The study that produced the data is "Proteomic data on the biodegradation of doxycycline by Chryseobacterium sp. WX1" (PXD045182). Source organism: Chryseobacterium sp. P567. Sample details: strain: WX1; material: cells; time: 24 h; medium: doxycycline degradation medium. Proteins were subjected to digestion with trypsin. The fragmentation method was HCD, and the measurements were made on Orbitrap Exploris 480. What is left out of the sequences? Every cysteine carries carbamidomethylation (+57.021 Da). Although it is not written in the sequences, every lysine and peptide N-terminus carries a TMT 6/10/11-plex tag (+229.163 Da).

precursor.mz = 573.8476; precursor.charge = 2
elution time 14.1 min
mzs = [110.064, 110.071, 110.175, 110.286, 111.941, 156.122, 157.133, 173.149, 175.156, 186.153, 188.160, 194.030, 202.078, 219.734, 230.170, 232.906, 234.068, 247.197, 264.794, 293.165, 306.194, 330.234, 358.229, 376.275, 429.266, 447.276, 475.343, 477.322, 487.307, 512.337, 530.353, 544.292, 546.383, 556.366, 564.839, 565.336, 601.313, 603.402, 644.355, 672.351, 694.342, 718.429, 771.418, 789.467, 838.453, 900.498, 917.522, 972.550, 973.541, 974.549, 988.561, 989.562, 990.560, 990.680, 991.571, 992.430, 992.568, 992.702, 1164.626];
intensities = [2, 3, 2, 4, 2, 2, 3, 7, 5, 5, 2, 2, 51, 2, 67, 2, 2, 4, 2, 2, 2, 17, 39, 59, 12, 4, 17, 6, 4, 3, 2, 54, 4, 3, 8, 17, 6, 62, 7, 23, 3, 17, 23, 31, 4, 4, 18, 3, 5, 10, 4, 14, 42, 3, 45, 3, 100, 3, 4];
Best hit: QADGAVK (prob. 0.99)
Modifications: only the fixed ones | Calculated monoisotopic mass: 1145.6810 Da | Mass error: -0.3 ppm | Explained intensity: 54% | Backbone bonds with an ion: 6 of 6 | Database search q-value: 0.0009 | Measured neutral mass: 1145.681 Da | Cleavage: one end was not made by the enzyme
Explained peaks: y1 at 376.275, y2 at 475.343, y3 at 546.383, y4 at 603.402, y5 at 718.429, y6 at 789.467, b1 at 358.229, b2 at 429.266, b3 at 544.292, b4 at 601.313, b5 at 672.351, b6 at 771.418, a1 at 330.234, a5 at 644.355, parent-H2O(2+) at 564.839, parent-NH3(2+) at 565.336, whole tag at 230.170